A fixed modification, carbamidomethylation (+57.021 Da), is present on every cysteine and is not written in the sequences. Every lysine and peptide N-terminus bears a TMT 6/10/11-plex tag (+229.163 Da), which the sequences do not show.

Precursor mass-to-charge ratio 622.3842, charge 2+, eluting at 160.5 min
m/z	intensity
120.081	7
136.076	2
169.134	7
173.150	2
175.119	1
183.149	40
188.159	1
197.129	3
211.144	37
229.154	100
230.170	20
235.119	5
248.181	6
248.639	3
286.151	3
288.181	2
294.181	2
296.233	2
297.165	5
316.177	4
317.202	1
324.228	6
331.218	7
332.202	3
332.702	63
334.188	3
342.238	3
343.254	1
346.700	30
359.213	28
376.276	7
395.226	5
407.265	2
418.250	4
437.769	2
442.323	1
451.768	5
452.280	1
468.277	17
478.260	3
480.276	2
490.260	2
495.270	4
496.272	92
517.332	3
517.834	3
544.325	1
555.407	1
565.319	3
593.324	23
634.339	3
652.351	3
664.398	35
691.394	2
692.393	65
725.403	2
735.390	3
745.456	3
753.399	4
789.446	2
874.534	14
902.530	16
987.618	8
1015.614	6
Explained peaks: 169.134 -> internal PV-CO, 197.129 -> internal PV, 211.144 -> y2-H2O, 229.154 -> y2, 230.170 -> tag ion, 235.119 -> internal HP, 294.181 -> internal PVP, 324.228 -> y3-H2O, 331.218 -> a1, 334.188 -> internal HPV, 342.238 -> y3, 346.700 -> b4++, 359.213 -> b1, 395.226 -> b5++, 407.265 -> internal PVPL, 451.768 -> b6++, 468.277 -> a2, 478.260 -> b2-H2O, 496.272 -> b2, 593.324 -> b3, 664.398 -> a4, 692.393 -> b4, 789.446 -> b5, 874.534 -> a6, 902.530 -> b6, 987.618 -> a7, 1015.614 -> b7
Ranked matches:
#1 EHPVPLLPI - 99%
Modifications: only the fixed ones | Chemical formula: C57[13C]4H99N12[15N]O14 | Calculated mass: 1242.7539 Da | Error: -0.0 ppm | Intensity explained: 73% | Cleavages seen: 7 of 8 | Organism: Homo sapiens | Neutral mass: 1242.754 Da

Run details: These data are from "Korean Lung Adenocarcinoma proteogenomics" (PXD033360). The sample analysed here came from Homo sapiens. Recorded for this sample: material: lung tissue; clinical group: never-smoker lung adenocarcinoma without EGFR or ALK alteration; extract: tryptic peptides, high-pH reversed-phase fraction, global proteome; fraction: 19. Proteolysis was carried out with trypsin. Spectra were acquired by HCD fragmentation; the instrument was Q Exactive.